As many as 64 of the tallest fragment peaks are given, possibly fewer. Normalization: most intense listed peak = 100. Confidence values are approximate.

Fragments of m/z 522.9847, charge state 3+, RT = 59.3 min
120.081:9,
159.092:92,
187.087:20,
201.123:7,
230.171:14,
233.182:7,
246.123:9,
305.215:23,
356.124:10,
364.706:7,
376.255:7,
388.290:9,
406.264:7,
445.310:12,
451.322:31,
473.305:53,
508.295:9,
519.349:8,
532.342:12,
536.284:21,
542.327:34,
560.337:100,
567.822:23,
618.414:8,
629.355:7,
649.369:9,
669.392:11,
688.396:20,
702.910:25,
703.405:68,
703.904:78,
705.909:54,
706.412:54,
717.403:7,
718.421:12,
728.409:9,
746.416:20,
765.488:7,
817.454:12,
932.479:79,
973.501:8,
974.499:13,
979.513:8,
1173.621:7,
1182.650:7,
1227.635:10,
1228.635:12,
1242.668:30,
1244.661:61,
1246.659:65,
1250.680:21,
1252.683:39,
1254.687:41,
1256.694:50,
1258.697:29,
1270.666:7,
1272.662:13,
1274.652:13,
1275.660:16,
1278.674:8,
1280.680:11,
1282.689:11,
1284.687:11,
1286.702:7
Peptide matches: {"[+304.2071]-TIVFVETK[+304.2071], carrying a sodium ion in place of a proton (+21.982 Da) at an undetermined site": "30%", "[+304.2071]-TLVFVETK[+304.2071] plus a sodium ion in place of a proton (+21.982 Da), site not determined": "10%"}
The I/L forms fit the peaks equally well.
Precursor neutral mass: 1565.932 Da
Ion assignments for the leading candidate: 451.322 = y1 +K[+304.2071], 406.264 = b1 +[+304.2071]-T, 519.349 = b2 +I, 618.414 = b3 +V, 765.488 = b4 +F, 120.081 = imm F, 305.215 = cleaved tag

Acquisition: This one is from Homo sapiens. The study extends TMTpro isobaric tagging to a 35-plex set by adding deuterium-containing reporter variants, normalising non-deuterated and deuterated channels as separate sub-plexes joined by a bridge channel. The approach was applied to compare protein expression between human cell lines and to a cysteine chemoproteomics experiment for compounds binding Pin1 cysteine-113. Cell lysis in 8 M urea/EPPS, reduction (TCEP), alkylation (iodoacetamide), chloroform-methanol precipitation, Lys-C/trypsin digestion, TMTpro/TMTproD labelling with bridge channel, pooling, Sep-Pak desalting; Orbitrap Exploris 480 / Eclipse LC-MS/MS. Sample details: material: cells. Protease: trypsin. Method used for fragmentation: HCD.